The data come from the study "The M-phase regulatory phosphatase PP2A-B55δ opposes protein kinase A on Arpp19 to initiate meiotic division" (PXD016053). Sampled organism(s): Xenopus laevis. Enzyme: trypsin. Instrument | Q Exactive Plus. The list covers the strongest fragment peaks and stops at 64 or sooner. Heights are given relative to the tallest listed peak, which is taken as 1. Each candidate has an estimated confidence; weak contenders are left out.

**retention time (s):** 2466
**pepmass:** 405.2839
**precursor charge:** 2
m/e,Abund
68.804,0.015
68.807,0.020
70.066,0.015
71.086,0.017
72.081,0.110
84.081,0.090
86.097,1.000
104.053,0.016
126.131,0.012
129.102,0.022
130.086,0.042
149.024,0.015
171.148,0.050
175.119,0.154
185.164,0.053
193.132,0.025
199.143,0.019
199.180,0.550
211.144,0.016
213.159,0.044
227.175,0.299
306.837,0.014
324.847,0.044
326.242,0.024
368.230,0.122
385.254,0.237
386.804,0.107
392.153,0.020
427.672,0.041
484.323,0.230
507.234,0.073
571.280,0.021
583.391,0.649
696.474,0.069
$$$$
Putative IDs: {"LLVVPLR": "very high, 98%"}
Calculated mass: 808.5535 Da; Intensity explained: 86%; Backbone bonds with an ion: 5 of 6; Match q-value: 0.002; Protein: Cysteine protease ATG4A (atg4a, Q6GPU1); Position in protein: 224-230; Taxon: Xenopus laevis; Specificity: one end was not made by the enzyme
Assigned peaks:
- 70.07: P immonium
- 72.08: V immonium
- 86.10: L/I immonium
- 171.15: internal VV-28
- 175.12: y1
- 185.16: internal LV-28
- 199.14: internal VV
- 199.18: a2
- 211.14: internal PL
- 213.16: internal LV
- 227.18: b2
- 326.24: b3
- 368.23: y3-17
- 385.25: y3
- 484.32: y4
- 583.39: y5
- 696.47: y6